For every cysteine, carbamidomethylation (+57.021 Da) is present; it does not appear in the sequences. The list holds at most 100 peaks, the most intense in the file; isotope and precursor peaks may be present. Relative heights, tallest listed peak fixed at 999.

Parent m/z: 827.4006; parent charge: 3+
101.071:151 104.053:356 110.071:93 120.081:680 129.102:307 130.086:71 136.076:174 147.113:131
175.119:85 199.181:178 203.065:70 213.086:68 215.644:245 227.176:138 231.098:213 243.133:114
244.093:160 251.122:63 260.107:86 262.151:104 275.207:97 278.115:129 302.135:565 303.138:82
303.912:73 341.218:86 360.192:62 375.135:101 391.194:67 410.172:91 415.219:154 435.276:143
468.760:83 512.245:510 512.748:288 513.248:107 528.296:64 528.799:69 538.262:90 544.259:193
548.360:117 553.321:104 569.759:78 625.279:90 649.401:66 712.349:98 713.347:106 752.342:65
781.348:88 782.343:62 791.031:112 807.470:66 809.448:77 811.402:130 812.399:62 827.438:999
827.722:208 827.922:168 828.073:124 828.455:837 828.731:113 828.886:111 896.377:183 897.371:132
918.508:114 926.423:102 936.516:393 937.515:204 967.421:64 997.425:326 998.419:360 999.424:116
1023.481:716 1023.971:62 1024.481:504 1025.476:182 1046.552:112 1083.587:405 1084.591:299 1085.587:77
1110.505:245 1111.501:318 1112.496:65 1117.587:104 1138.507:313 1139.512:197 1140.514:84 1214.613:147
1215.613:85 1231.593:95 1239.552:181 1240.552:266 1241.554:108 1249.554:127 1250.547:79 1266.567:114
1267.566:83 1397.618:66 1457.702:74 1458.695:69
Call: ILAHLTGTEFMQDPDEEFMKK (prob. 99%)
Modifications: none
Molecular formula: C110H170N26O35S2
Backbone bonds with an ion: 15 of 20
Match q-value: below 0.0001
Protein match: PDZ and LIM domain protein 7 (Pdlim7, Q3TJD7)
Residues: 169-189
Organism: Mus musculus
Order taken from the database: A3-H4, G7-T8, F18-M19
Annotation:
y8 1023.481
immonium F 120.081
y8++ 512.245
y8 isotope 1024.481
b10 1083.587
b9 936.516
immonium M 104.053
y9 1138.507
y1-H2O 129.102
b10 isotope 1084.591
y8++ isotope 512.748
int. TE 231.098
b9 isotope 937.515
y9 isotope 1139.512
y8 2nd isotope 1025.476
a2 199.181
int. QD 244.093
immonium Q 101.071
b11 1214.613
b4 435.276
b2 227.176
y1 147.113
y6 811.402
y10-NH3 1249.554
b5 548.360
b9-H2O 918.508
y10 1266.567
y8++ 2nd isotope 513.248
y4 553.321
y7 926.423
int. MQD 375.135
y2 275.207
immonium H 110.071
y10-NH3++ 625.279
int. MQ 260.107
b11 isotope 1215.613
y9 2nd isotope 1140.514
y10 isotope 1267.566
b9++ 468.760
y10-NH3 isotope 1250.547
y9++ 569.759
b10 2nd isotope 1085.587
b13 1457.702
y1-NH3 130.086
b13 isotope 1458.695
int. DP 213.086
b8 807.470
b6 649.401
y11 1397.618
y6 isotope 812.399

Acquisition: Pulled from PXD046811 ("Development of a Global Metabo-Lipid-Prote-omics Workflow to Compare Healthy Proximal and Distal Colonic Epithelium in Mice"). organism=Mus musculus. The sample: genotype: wild type; health: healthy. Digested with trypsin. Spectra were recorded on Q Exactive HF-X using HCD fragmentation.